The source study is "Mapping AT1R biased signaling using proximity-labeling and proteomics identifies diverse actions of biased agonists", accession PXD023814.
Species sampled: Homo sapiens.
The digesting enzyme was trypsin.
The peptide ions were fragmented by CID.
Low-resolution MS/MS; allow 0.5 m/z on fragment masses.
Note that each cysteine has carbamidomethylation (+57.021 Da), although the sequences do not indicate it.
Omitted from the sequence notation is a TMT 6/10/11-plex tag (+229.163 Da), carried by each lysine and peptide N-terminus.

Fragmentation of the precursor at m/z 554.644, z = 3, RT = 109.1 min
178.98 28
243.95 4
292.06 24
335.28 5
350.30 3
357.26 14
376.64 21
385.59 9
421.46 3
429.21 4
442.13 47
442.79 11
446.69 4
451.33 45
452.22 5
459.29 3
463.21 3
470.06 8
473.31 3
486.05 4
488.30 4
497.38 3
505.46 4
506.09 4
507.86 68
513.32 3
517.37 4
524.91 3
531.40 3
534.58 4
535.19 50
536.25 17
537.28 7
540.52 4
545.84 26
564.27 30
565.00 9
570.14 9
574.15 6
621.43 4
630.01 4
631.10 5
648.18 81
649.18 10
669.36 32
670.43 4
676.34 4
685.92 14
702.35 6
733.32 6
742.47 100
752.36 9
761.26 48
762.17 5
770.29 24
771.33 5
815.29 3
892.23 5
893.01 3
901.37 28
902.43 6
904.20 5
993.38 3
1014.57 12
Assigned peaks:
b11++	742.47
y5	648.18
b7++	507.86
y4	535.19
y6	761.26
b6-H2O++	442.13
b6++	451.33
b4	669.36
b8++	564.27
b6	901.37
y1	178.98
y2	292.06
b5	770.29
y4 isotope	536.25
b10++	685.92
b7	1014.57
y5 isotope	649.18
b5-H2O	752.36
b3	570.14
b6 isotope	902.43
y6 isotope	762.17
b5 isotope	771.33
a2	429.21
b4 isotope	670.43
y8	993.38
Ranked matches:
1. NLLVTMLIDQLC (prob. 0.99)
Modified residues: only the fixed ones; Molecular formula: C70[13C]4H129N16[15N]O21S2; Monoisotopic mass: 1660.9095 Da; Explained intensity: 75%; Backbone bonds with an ion: 8 of 11; Protein match: Acetyl-CoA carboxylase 1 (ACACA, Q13085); Residues: 1038-1049; Organism: Homo sapiens; Observed mass: 1660.910 Da; Peptide ends: one end was not made by the enzyme; Order not fixed by the main ion series: N1-L3, D9-Q10